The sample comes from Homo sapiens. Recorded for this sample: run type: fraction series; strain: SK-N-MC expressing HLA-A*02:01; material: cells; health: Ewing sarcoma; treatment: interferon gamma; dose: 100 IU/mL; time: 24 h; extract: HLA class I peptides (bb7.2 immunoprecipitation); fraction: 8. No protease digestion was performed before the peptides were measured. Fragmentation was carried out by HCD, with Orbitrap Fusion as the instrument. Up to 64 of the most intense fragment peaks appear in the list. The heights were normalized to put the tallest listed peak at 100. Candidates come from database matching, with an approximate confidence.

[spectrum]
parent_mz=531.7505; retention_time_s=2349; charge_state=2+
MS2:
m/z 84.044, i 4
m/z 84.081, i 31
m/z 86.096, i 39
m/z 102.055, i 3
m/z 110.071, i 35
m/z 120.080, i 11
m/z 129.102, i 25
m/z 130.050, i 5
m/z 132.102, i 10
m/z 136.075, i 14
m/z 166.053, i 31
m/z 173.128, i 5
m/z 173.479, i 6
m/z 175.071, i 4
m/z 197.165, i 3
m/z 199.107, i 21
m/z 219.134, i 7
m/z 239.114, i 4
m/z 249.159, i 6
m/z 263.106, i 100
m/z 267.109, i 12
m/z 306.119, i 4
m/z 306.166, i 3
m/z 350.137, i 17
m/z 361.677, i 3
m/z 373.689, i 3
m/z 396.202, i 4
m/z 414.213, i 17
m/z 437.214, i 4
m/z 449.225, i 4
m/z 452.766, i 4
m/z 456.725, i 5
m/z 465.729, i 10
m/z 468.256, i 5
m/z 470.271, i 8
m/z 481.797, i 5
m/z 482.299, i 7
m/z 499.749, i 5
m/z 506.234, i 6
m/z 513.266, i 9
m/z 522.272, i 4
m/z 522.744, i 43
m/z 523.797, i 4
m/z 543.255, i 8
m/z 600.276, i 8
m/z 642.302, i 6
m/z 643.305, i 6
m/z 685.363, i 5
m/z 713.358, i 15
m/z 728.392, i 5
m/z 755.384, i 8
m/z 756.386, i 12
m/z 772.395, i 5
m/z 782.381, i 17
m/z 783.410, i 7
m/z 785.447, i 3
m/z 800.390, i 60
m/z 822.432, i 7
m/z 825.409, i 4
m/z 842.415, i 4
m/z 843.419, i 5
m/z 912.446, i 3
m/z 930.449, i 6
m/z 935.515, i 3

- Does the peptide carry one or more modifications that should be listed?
  Yes, the peptide is modified: oxidation on M9.

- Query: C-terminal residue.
  M, methionine.

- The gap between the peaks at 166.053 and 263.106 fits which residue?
  The two peaks differ by 97.053; this matches proline (P), residue mass 97.053.

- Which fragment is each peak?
  84.044: immonium E-H2O
86.096: immonium L/I
102.055: immonium E
110.071: immonium H
136.075: immonium Y
166.053: y1
199.107: y2-CH4SO
239.114: int(HE-CO)
249.159: a2
263.106: y2
267.109: int(HE)
350.137: y3
396.202: b3-H2O
414.213: b3
437.214: int(LHEG)
449.225: b8(2+)
499.749: prec-CH4SO(2+)
522.744: prec-H2O(2+)
543.255: b4
600.276: b5
685.363: a6
713.358: b6
772.395: a7
782.381: b7-H2O
800.390: b7

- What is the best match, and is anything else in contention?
  YLHEGLSPM(ox), very high

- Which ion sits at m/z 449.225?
  That peak, m/z 449.225, is b8(2+): the first 8 residues (YLHEGLSP), charge 2+.

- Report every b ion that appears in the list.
  b3, b4, b5, b6, b7 and b8.

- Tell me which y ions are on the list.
  y1, y2 and y3.